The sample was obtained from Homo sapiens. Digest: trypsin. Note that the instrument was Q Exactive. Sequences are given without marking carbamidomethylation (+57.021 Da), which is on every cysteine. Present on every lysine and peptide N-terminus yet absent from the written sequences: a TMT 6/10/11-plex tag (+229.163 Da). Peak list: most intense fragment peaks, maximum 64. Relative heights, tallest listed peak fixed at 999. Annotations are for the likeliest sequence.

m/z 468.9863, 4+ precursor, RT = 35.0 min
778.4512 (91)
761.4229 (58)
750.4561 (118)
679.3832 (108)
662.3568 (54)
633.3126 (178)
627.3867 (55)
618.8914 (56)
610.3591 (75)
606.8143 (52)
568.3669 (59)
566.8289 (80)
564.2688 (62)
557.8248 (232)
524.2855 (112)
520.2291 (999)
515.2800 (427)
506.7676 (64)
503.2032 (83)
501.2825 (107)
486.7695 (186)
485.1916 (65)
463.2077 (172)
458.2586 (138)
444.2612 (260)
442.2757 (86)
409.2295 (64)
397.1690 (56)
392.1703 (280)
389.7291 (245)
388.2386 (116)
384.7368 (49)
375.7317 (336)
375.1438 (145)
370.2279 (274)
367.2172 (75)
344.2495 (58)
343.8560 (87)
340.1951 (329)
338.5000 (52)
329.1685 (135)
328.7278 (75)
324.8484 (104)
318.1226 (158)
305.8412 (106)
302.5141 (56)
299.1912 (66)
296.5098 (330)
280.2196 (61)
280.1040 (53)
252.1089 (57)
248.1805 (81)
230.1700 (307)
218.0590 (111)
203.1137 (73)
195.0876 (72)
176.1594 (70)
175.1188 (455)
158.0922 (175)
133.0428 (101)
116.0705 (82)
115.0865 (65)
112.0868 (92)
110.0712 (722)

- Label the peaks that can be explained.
  y1 +R = 175.1188, y3 +GC = 392.1703, y4 +A = 463.2077, y5 +G = 520.2291, y6 +L = 633.3126, b3 +RSH = 610.3591, b6+++ +S[Phospho]VH = 338.5000, b8++ +GG = 564.2688, y1-NH3 = 158.0922, y2-NH3 = 318.1226, y3-NH3 = 375.1438, y5-NH3 = 503.2032, b4-H3PO4 = 679.3832, b4-H3PO4++ = 340.1951, b5-H3PO4 = 778.4512, b5-H3PO4++ = 389.7291, b6-H3PO4++ = 458.2586, b7-H3PO4++ = 486.7695, b8-H3PO4++ = 515.2800, int HG = 195.0876, int GC = 218.0590, int HGG = 252.1089, immonium H = 110.0712, immonium R-NH3 = 112.0868, immonium C(cam) = 133.0428, intact tag = 230.1700

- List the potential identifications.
  1) RSHS[Phospho]VHGGLLGAGCR: 0.90
2) RS[Phospho]HSVHGGLLGAGCR: 0.05

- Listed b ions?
  b3, b6 and b8.